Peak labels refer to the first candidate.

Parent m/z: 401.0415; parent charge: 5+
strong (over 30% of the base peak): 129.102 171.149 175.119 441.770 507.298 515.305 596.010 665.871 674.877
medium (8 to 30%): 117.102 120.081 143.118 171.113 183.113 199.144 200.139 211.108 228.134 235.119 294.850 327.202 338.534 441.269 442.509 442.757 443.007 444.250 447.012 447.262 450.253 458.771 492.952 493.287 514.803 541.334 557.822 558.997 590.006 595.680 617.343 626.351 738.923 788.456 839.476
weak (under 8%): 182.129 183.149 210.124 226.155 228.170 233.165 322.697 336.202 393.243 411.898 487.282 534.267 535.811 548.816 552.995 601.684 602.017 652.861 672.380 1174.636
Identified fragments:
120.081 → F immonium
171.149 → a2
175.119 → y1
199.144 → b2
200.139 → internal VQ-CO
226.155 → internal KP
228.134 → internal VQ
228.170 → internal VK
235.119 → internal PH
327.202 → b3
338.534 → y8^3
450.253 → y11^3
458.771 → y7^2
492.952 → y12^3
493.287 → y12^3 isotope
507.298 → y8^2
534.267 → y4
548.816 → y9-H2O^2
557.822 → y9^2
558.997 → y14^3
601.684 → y15^3
602.017 → y15^3 isotope
617.343 → y10-H2O^2
626.351 → y10^2
665.871 → y11-H2O^2
674.877 → y11^2
738.923 → y12^2
788.456 → y13^2
Interpretation: VVQVVKPHTPLIRFPDR - 99%
Modified residues: none
Elemental formula: C93H153N27O22
Monoisotopic mass: 2000.1683 Da
Precursor mass error: +1.4 ppm
Share of listed intensity explained: 51%
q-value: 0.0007
Protein: Alpha-ketoglutarate dehydrogenase component 4 (KGD4, P82909)
Residues: 12-28
Species: Homo sapiens
Measured neutral mass: 2000.171 Da

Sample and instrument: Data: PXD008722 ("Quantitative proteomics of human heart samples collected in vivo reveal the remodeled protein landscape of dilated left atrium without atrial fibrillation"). The material is from Homo sapiens. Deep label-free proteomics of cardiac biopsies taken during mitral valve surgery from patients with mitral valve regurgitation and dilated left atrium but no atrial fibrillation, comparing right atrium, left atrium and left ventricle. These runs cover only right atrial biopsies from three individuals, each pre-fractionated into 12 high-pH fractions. Experimental condition: material: right atrium biopsy; clinical group: mitral valve regurgitation; fraction: 6. Digestion: trypsin. The peptide ions were fragmented by HCD; the mass spectrometer was Q Exactive.